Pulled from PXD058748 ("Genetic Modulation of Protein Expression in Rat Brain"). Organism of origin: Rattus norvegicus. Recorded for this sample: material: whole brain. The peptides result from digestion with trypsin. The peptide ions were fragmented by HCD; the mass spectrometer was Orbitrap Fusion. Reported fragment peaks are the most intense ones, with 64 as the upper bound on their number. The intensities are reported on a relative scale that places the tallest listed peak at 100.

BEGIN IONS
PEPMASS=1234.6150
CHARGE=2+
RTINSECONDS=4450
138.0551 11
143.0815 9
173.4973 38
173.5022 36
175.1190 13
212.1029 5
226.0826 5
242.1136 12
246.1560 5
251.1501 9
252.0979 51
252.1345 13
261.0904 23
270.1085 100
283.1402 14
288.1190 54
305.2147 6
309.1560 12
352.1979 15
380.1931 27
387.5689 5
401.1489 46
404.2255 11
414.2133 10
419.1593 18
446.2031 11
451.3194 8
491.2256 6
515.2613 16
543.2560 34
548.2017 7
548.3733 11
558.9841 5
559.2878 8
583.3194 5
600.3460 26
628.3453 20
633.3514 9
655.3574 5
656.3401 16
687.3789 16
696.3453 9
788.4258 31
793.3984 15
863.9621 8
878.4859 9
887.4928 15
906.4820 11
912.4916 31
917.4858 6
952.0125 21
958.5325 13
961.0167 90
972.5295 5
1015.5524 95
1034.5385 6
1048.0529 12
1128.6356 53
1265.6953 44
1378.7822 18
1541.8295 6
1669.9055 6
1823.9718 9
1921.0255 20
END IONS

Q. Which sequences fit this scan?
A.
#1 [Acetyl]-GSTMEPPGGAYLHLGAVTSPVGTAR: 0.99

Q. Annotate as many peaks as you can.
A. 175.1190 [y1], 212.1029 [internal PGG], 246.1560 [y2], 251.1501 [internal LH], 252.1345 [internal PPG], 261.0904 [internal ME], 270.1085 [b3-18], 283.1402 [internal PGGA], 288.1190 [b3], 309.1560 [internal PPGG], 380.1931 [internal PPGGA], 401.1489 [b4-18], 404.2255 [y4], 414.2133 [internal YLH], 419.1593 [b4], 446.2031 [internal PGGAY], 543.2560 [internal PPGGAY], 548.2017 [b5], 559.2878 [internal PGGAYL], 583.3194 [y6-17], 600.3460 [y6], 633.3514 [y13^2+], 687.3789 [y7], 788.4258 [y8], 863.9621 [y18^2+], 887.4928 [y9], 912.4916 [y19^2+], 952.0125 [y20-18^2+], 958.5325 [y10], 961.0167 [y20^2+], 1015.5524 [y11], 1128.6356 [y12], 1265.6953 [y13], 1378.7822 [y14], 1541.8295 [y15], 1669.9055 [y17], 1823.9718 [y19], 1921.0255 [y20]

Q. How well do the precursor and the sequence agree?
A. Taking 1234.6156 as the calculated m/z, the error equals -0.5 ppm.

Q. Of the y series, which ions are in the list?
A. y1, y2, y4, y6, y7, y8, y9, y10, y11, y12, y13, y14, y15, y17, y18, y19 and y20.

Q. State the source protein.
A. Myeloid-associated differentiation marker-like protein 2 (Myadml2, B2RZ87), residues 2 to 26.

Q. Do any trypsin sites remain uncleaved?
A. Zero.